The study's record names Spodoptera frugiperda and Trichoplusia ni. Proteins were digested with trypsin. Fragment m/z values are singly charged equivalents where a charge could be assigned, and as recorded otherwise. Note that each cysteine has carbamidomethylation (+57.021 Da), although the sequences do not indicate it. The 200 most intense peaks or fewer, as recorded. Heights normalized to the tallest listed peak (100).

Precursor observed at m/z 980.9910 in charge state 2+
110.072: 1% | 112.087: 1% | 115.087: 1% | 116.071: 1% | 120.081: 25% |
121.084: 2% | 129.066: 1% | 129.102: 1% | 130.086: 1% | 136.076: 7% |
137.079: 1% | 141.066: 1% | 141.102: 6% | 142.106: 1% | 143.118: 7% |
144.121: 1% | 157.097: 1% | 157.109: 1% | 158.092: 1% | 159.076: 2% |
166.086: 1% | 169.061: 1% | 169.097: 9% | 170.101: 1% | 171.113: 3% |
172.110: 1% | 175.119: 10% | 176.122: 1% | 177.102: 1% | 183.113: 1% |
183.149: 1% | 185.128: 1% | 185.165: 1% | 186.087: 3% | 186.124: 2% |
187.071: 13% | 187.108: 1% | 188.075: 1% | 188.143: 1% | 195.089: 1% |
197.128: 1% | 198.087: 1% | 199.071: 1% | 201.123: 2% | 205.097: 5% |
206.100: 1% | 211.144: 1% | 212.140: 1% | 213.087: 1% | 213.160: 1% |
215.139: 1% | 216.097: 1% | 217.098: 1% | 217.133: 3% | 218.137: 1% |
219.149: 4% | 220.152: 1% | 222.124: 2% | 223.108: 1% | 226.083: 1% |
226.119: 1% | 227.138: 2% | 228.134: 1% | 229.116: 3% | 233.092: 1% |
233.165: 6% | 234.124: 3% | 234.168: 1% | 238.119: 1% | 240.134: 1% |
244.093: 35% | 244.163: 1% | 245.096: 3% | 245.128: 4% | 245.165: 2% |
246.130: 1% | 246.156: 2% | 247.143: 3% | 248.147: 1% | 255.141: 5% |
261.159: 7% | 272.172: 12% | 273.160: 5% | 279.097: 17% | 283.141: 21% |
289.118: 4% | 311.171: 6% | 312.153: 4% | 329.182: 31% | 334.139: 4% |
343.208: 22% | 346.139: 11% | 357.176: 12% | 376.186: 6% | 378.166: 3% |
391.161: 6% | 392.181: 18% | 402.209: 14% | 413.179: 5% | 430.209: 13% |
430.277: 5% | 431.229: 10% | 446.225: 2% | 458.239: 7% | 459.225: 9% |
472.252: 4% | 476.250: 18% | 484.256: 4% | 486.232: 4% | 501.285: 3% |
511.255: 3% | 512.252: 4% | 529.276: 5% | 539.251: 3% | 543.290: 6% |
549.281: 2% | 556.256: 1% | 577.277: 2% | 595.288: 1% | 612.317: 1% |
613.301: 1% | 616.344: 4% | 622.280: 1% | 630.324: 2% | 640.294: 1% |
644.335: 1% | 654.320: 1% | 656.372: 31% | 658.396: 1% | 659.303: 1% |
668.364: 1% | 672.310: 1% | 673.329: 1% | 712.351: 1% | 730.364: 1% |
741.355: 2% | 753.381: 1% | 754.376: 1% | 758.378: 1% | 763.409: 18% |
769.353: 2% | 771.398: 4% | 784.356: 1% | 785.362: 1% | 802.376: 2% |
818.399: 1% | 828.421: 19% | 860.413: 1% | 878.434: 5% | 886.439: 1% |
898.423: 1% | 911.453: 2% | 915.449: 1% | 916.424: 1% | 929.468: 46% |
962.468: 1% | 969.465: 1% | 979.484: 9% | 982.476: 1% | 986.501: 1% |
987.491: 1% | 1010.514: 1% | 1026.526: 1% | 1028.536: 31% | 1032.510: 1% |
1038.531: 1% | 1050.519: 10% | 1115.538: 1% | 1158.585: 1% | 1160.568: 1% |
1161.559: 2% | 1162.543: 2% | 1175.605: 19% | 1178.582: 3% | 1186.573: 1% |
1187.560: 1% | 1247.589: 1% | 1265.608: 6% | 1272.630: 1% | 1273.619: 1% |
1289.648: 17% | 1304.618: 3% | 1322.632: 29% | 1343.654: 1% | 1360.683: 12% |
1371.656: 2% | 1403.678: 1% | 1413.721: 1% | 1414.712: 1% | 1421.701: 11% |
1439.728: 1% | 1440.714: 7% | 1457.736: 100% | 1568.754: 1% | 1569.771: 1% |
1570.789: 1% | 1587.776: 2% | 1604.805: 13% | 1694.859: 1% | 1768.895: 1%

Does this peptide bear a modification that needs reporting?
No reportable modification.

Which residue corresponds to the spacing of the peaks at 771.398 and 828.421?
The residue mass of glycine (G) is 57.021, which matches the gap of 57.023.

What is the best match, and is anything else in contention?
GEGLFPANFVTGDLAEAPR - 0.99

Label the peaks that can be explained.
175.119 = y1, 272.172 = y2, 343.208 = y3, 472.252 = y4, 543.290 = y5, 656.372 = y6, 771.398 = y7, 828.421 = y8, 929.468 = y9, 1028.536 = y10, 1175.605 = y11, 1289.648 = y12, 1360.683 = y13, 1457.736 = y14, 1604.805 = y15, 187.071 = b2, 244.093 = b3, 357.176 = b4, 1032.510 = b10, 157.109 = y1-H2O, 158.092 = y1-NH3, 754.376 = y7-NH3, 911.453 = y9-H2O, 1158.585 = y11-NH3, 1272.630 = y12-NH3, 1343.654 = y13-NH3, 1439.728 = y14-H2O, 1440.714 = y14-NH3, 1587.776 = y15-NH3, 169.061 = b2-H2O, 226.083 = b3-H2O, 486.232 = b5-H2O, 654.320 = b7-H2O, 769.353 = b8-NH3, 916.424 = b9-NH3, 159.076 = a2, 216.097 = a3, 329.182 = a4, 141.102 = internal-PA-CO, 143.118 = internal-GL-CO, 169.097 = internal-PA, 171.113 = internal-GL, 183.113 = internal-VT-H2O, 185.128 = internal-LA, 186.087 = internal-AN, 201.123 = internal-VT, 217.133 = internal-FP-CO, 219.149 = internal-FV-CO, 229.116 = internal-DL, 233.165 = internal-LF-CO, 245.128 = internal-FP, 247.143 = internal-FV, 261.159 = internal-LF, 283.141 = internal-PAN, 430.209 = internal-FPAN, 529.276 = internal-PANFV, 630.324 = internal-PANFVT, 112.087 = immonium R-NH3, 120.081 = immonium F, 121.084 = immonium F isotope, 142.106 = internal-PA-CO isotope, 144.121 = internal-GL-CO isotope, 170.101 = internal-PA isotope, 176.122 = y1 isotope, 188.075 = b2 isotope, 218.137 = internal-FP-CO isotope, 220.152 = internal-FV-CO isotope, 234.168 = internal-LF-CO isotope, 245.096 = b3 isotope, 246.130 = internal-FP isotope, 248.147 = internal-FV isotope

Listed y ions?
y1, y2, y3, y4, y5, y6, y7, y8, y9, y10, y11, y12, y13, y14 and y15.

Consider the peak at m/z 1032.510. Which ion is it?
The m/z 1032.510 peak is b10, meaning the first 10 residues (GEGLFPANFV), charge 1+.

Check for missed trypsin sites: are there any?
None.